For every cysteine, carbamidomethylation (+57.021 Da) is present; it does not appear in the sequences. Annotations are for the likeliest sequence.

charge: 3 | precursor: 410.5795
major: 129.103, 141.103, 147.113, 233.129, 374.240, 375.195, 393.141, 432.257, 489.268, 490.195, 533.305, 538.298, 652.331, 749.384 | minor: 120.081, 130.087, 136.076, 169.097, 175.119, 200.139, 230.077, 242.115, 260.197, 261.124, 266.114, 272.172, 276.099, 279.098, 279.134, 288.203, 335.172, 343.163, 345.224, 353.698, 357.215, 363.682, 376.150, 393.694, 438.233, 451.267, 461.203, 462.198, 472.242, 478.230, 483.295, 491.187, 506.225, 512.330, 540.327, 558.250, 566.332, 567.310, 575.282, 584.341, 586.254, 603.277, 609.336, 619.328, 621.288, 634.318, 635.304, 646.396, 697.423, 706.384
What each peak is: 533.31 (y5) | 432.26 (y4) | 175.12 (y1) | 584.34 (b6) | 566.33 (b6-18) | 345.22 (y3) | 483.30 (b5) | 697.42 (b7) | 567.31 (b6-17) | 646.40 (y6)
Matches:
#1 KPGSLTITSAVR, 0.90
Formula: C53H96N16O17 | Calculated monoisotopic mass: 1228.7139 Da | Intensity explained: 11% | Cleavages seen: 6 of 11 | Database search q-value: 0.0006 | Neutral mass: 1228.717 Da | Stretches of unproven order: K1-L5, A10-V11

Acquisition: This one is from Moorella thermoacetica ATCC 39073. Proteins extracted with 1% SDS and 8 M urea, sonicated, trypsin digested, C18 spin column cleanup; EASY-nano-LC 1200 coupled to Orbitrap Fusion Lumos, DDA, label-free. Enzymatic digestion was performed using trypsin. Acquired on Orbitrap Fusion Lumos with HCD.